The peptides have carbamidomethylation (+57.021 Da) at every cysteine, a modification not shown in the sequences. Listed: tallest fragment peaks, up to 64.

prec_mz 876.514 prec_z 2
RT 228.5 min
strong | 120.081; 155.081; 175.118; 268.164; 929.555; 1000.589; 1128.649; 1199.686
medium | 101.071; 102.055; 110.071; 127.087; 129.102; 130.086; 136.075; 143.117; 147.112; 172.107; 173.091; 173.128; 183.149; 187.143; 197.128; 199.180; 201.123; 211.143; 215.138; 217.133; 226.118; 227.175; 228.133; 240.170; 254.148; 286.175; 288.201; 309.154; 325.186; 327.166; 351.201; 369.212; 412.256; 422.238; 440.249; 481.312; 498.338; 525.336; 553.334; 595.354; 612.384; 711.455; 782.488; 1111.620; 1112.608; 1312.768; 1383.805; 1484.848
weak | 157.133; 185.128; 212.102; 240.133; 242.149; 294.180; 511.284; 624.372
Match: PGITALAQAFAVNPLLR (99%)
Modifications: none
Matched intensity: 79%
Bonds covered: 14 of 16
Taxon: Homo sapiens
Precursor neutral mass: 1751.013 Da
Order not shown by the fragments: P1-G2, P14-L15
Interpreted peaks: imm(Q) at 101.071; imm(F) at 120.081; a2 at 127.087; b2 at 155.081; internal-AL-CO at 157.133; internal-TA at 173.091; y1 at 175.118; internal-PL-CO at 183.149; internal-AL at 185.128; internal-IT-CO at 187.143; internal-IT-H2O at 197.128; internal-LL-CO at 199.180; internal-PL at 211.143; internal-NP at 212.102; internal-IT at 215.138; internal-LL at 227.175; a3 at 240.170; b3 at 268.164; internal-ITA at 286.175; y2 at 288.201; internal-NPL at 325.186; b4-H2O at 351.201; b4 at 369.212; a5 at 412.256; b5-H2O at 422.238; b5 at 440.249; y4-NH3 at 481.312; y4 at 498.338; a6 at 525.336; b6 at 553.334; y5-NH3 at 595.354; y5 at 612.384; b7 at 624.372; y6 at 711.455; y7 at 782.488; y8 at 929.555; y9 at 1000.589; y10-NH3 at 1111.620; y10 at 1128.649; y11 at 1199.686; y12 at 1312.768; y13 at 1383.805; y14 at 1484.848

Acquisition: Organism(s): Homo sapiens. Spectra were acquired by HCD fragmentation.